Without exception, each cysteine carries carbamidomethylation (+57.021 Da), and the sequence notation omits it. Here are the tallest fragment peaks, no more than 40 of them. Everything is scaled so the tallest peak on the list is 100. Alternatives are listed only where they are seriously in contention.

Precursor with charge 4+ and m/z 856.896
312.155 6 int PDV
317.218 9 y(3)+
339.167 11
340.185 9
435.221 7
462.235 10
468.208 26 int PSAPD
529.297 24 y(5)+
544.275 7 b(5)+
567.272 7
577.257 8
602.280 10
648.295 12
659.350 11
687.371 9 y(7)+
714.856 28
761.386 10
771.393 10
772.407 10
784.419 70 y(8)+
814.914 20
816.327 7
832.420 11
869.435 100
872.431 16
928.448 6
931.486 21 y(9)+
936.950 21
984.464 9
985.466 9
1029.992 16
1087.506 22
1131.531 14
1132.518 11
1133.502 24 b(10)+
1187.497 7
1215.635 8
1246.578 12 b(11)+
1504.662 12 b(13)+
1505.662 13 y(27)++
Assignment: IGFPETTEEELEEIASENSDCIFPSAPDVKA
Match confidence: very likely
Also possible: none close
Modified residues: only the fixed ones
Formula: C148H226N34O57S
Organism: Homo sapiens
Measured neutral mass: 3423.555 Da
Order taken from the database: I1-P4, T6-E10, I14-I22, S25-A26, P27-D28, V29-A31

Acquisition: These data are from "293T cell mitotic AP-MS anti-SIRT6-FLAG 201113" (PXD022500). This sample is of Homo sapiens origin. The sample: strain: HEK293T; material: cells; treatment: paclitaxel (mitotic arrest); time: mitosis; medium: DMEM with 10% fetal bovine serum; extract: anti-FLAG immunoprecipitation, in-gel digest. The digesting enzyme was trypsin. Mass spectrometer: Q Exactive HF. Fragmentation method: HCD.